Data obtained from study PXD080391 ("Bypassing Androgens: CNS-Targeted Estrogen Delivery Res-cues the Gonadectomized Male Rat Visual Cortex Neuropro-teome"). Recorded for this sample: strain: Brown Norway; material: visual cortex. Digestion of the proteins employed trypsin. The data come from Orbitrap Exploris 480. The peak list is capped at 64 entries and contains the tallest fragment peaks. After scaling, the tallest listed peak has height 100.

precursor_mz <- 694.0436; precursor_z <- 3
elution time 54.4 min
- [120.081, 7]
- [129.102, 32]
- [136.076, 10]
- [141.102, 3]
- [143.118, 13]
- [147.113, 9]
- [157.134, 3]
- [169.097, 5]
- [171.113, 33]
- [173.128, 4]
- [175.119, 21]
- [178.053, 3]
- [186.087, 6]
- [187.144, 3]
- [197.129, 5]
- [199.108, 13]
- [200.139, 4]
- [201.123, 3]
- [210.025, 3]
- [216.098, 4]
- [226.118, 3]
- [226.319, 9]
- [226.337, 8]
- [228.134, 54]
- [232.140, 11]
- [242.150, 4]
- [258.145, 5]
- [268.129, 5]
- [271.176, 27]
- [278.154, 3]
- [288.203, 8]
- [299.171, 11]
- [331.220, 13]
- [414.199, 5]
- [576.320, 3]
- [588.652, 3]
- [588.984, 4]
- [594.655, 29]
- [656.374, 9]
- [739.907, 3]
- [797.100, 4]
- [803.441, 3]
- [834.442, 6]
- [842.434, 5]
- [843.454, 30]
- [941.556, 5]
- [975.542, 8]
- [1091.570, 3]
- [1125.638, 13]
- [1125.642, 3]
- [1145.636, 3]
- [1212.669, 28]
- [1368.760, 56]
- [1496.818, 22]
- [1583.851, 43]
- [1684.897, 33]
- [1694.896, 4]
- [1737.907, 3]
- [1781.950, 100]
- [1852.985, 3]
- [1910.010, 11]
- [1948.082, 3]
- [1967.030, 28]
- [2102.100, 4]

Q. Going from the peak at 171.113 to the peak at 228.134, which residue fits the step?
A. Subtraction gives 57.021, which matches the residue mass of glycine (G) (57.021).

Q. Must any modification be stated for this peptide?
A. No reportable modification.

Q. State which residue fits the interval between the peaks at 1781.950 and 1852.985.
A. Gap of 71.035 observed, consistent with residue mass 71.037 for alanine (A).

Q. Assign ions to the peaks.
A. y17 at 1781.95; y13 at 1368.76; b3 at 228.13; y15 at 1583.85; y16 at 1684.90; b2 at 171.11; y20 at 1967.03; y11 at 1212.67; a4 at 271.18; y14 at 1496.82; y1 at 175.12; int(PT) at 199.11; y2 at 331.22; a2 at 143.12; y10 at 1125.64; b4 at 299.17; y19 at 1910.01; y12²⁺ at 656.37; int(QG) at 186.09; y16-NH3²⁺ at 834.44; int(PTSQ) at 414.20; y8 at 941.56; int(AP) at 169.10; int(SQ) at 216.10; a3 at 200.14; int(AP-CO) at 141.10; int(GAP) at 226.12; y18 at 1852.99; y14-H2O²⁺ at 739.91

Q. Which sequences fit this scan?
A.
1. LGGAPTSQGVSPSPSAILERR [0.99]

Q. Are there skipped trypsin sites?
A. Missed cleavage count: 1; located after R20.

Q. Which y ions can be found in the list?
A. y1, y2, y8, y10, y11, y12, y13, y14, y15, y16, y17, y18, y19 and y20.

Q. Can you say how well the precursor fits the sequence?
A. Referenced to the computed m/z of 694.0430, the error is +0.8 ppm.

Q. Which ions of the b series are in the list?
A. b2, b3 and b4.